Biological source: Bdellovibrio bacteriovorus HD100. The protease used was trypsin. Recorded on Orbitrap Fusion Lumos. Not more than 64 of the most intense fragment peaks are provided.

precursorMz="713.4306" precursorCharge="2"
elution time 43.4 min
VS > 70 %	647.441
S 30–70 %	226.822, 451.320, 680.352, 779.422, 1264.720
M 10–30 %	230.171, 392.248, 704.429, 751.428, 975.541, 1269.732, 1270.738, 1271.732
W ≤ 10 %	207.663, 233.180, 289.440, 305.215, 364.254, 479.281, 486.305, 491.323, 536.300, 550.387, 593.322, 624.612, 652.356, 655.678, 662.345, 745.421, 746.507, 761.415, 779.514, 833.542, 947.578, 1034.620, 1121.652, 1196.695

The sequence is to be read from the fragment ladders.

From precursor m/z 713.4306 and charge 2+, the neutral mass comes to 1424.847 Da.

y series read C-terminus first; origin at water plus a proton (19.018):
y1 451.320: +432.302 = K(+304.21)
y2 550.387: +99.067 = V
y3 647.441: +97.054 = P
y4 746.507: +99.066 = V
y5 833.542: +87.035 = S
y? 947.578: +114.036 = a gap consistent with N, or G + G
y? 1034.620: +87.042 = S
Mass difference, last y ion to MH+: 391.23 = S with the terminal +304.21

b fragments, read from the N-terminus, starting with one proton (1.007):
b1 392.248: +391.241 = S with the terminal +304.21
b2 479.281: +87.033 = S
b3 536.300: +57.019 = G
b4 593.322: +57.022 = G
b5 680.352: +87.030 = S
b6 779.422: +99.070 = V
b8 975.541: +196.119 = a gap consistent with P + V
Difference between MH+ less water and the last b ion: 432.30 = K(+304.21)

Record: peptide (tmtpro)-SSGGSVPVK(tmtpro), matched; mass 1424.848 Da, calculated.

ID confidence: 99%
Explained peaks:
305.215,tag ion
364.254,a(1)
392.248,b(1)
451.320,y(1)
479.281,b(2)
536.300,b(3)
550.387,y(2)
593.322,b(4)
647.441,y(3)
652.356,a(5)
662.345,b(5)-H2O
680.352,b(5)
704.429,p-H2O++
746.507,y(4)
751.428,a(6)
761.415,b(6)-H2O
779.422,b(6)
833.542,y(5)
947.578,y(7)
975.541,b(8)
1034.620,y(8)